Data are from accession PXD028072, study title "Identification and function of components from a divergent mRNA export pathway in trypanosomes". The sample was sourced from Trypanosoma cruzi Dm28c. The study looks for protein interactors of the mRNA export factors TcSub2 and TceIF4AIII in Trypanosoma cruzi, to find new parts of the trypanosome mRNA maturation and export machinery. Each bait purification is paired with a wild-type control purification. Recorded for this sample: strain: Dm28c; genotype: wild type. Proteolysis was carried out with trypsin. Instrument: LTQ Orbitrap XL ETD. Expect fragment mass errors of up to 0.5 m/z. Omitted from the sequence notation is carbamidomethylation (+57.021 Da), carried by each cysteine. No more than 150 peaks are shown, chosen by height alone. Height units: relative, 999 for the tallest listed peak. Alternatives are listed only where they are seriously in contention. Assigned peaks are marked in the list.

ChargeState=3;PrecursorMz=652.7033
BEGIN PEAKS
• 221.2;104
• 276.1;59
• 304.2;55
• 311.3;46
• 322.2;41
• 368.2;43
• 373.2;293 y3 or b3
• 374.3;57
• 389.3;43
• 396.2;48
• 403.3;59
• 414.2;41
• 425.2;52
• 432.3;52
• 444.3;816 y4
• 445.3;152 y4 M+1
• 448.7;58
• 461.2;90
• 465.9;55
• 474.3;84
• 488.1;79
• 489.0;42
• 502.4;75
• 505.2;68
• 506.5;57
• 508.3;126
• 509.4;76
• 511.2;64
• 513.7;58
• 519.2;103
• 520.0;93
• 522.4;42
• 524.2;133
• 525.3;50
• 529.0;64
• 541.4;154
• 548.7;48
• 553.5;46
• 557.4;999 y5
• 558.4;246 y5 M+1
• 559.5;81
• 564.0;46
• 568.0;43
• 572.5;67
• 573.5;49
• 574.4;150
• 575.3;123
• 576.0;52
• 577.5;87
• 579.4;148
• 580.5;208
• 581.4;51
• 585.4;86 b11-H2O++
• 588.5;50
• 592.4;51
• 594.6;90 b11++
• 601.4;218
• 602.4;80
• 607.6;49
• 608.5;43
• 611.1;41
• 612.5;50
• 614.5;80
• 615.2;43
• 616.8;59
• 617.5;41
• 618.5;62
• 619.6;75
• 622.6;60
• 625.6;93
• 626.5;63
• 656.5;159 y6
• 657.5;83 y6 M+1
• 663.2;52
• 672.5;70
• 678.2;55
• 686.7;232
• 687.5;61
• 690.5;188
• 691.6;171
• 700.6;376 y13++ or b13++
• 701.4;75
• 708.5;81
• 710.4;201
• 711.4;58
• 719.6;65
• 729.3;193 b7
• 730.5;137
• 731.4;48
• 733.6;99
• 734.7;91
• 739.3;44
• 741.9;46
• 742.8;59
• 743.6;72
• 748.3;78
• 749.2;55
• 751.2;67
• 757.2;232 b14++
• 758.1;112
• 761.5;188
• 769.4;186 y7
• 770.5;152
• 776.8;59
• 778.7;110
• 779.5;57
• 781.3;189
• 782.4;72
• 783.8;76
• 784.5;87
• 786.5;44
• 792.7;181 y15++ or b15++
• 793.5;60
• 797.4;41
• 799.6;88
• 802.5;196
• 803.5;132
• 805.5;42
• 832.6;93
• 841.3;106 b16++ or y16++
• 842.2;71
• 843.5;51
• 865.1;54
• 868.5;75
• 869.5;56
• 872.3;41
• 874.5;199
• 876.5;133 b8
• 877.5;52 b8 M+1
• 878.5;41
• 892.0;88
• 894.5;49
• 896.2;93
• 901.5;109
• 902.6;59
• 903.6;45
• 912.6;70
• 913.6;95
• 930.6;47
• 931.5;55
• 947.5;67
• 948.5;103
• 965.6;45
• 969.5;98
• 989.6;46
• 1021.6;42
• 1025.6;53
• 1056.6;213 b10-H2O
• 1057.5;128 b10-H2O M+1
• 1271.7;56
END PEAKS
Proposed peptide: FKPSPDGFPTILVLAPTR
Probability: 99%
Mods: none
Elemental formula: C93H146N22O24
Intensity explained: 31%
Bond coverage: 6 of 17
Protein's organism: Trypanosoma cruzi
Order taken from the database: F1-G7, P9-I11, A15-R18